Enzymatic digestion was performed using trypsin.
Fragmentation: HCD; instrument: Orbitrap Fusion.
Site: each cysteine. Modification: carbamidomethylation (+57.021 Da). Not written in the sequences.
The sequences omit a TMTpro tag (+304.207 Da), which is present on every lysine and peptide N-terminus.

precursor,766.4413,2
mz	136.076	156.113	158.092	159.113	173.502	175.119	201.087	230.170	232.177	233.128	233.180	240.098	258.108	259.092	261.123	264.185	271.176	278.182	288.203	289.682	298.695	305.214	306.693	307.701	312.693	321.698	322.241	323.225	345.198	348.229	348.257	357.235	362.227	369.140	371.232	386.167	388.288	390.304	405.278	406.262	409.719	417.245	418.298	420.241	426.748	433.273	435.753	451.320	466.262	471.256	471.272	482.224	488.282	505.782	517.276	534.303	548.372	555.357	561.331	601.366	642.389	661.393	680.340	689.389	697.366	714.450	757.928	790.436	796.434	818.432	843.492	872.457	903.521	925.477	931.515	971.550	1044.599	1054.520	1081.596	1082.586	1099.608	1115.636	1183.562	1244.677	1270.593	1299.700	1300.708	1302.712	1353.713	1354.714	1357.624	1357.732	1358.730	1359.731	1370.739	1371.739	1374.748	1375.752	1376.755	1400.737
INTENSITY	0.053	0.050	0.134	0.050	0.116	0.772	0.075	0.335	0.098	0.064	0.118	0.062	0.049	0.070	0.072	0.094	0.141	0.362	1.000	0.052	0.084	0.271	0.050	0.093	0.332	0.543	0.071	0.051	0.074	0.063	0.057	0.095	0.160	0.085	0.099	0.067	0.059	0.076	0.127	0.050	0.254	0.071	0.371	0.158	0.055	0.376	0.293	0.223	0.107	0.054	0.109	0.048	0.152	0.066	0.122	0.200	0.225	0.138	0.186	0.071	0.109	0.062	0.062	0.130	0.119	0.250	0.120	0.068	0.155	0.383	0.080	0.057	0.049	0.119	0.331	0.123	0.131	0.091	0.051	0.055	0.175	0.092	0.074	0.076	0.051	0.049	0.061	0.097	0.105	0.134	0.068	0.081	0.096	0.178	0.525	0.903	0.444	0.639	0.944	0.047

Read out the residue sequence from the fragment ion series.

The precursor has m/z 766.4413 and charge 2+, which gives a neutral mass of 1530.868 Da.

Series: y; read from: C-terminus; start: water plus a proton (19.018):
y1 175.119: +156.101 = R
y2 288.203: +113.084 = L/I
y3 417.245: +129.042 = E
y4 488.282: +71.037 = A
y5 601.366: +113.084 = L/I
y6 714.450: +113.084 = L/I
y7 843.492: +129.042 = E
y8 971.550: +128.058 = Q
y9 1099.608: +128.058 = Q
MH+ minus the last y ion: 432.27 = Q with the terminal +304.21

b ions: N-terminus first, starting mass one proton (1.007):
b1 433.273: +432.266 = Q with the terminal +304.21
b2 561.331: +128.058 = Q
b3 689.389: +128.058 = Q
b4 818.432: +129.043 = E
b5 931.515: +113.083 = L/I
b6 1044.599: +113.084 = L/I
b7 1115.636: +71.037 = A
b8 1244.677: +129.041 = E
Spacing between the final b ion and MH+ minus water: 269.19 = a gap that fits L/I + R (order open)

Match = QQQELIAELR, mass (calc.) = 1530.869 Da. The ladders do not distinguish L from I.

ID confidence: 0.99
Explained peaks: 158.092 = y1-17; 175.119 = y1; 271.176 = y2-17; 288.203 = y2; 305.214 = intact tag; 386.167 = int. QQE; 405.278 = a1; 417.245 = y3; 433.273 = b1; 471.256 = y4-17; 488.282 = y4; 561.331 = b2; 601.366 = y5; 661.393 = a3; 689.389 = b3; 714.450 = y6; 757.928 = prec-17(2+); 790.436 = a4; 818.432 = b4; 843.492 = y7; 903.521 = a5; 931.515 = b5; 971.550 = y8; 1044.599 = b6; 1081.596 = y9-18; 1082.586 = y9-17; 1099.608 = y9; 1115.636 = b7; 1244.677 = b8